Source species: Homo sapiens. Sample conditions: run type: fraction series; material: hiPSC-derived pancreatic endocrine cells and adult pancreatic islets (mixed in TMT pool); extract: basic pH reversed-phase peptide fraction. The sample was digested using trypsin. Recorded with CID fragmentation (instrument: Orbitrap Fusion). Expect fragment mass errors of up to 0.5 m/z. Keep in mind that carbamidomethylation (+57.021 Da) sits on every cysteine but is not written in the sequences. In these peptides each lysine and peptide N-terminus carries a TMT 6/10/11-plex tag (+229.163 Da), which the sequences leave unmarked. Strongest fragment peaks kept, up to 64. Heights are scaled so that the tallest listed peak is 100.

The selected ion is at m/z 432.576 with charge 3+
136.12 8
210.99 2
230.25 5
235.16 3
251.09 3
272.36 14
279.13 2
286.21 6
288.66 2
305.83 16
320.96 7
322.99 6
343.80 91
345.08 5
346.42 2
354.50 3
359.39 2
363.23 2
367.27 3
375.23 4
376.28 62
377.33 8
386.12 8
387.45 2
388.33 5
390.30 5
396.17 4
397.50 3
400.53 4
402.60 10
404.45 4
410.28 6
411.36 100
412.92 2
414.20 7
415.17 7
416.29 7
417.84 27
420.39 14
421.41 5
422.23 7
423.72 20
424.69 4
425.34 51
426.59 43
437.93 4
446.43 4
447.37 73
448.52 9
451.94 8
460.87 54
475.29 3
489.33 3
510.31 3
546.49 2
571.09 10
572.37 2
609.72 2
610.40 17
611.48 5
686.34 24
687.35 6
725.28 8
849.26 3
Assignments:
376.28,y(1) +K
447.37,y(2) +A
610.40,y(3) +Y
305.83,y(3)²⁺
725.28,y(4) +D
363.23,y(4)²⁺
367.27,b(1) +H
686.34,b(4) +GFD
343.80,b(4)²⁺
425.34,b(5)²⁺ +Y
460.87,b(6)²⁺ +A
136.12,Y immonium
377.33,y(1)+i
448.52,y(2)+i
611.48,y(3)+i
687.35,b(4)+i
Top hit: HGFDYAK, 99%
Modified residues: only the fixed ones
Calculated mass: 1294.7076 Da
Intensity explained: 52%
Cleavages seen: 5 of 6
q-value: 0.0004
Taxon: Homo sapiens
Residues the ladder does not order: G2-F3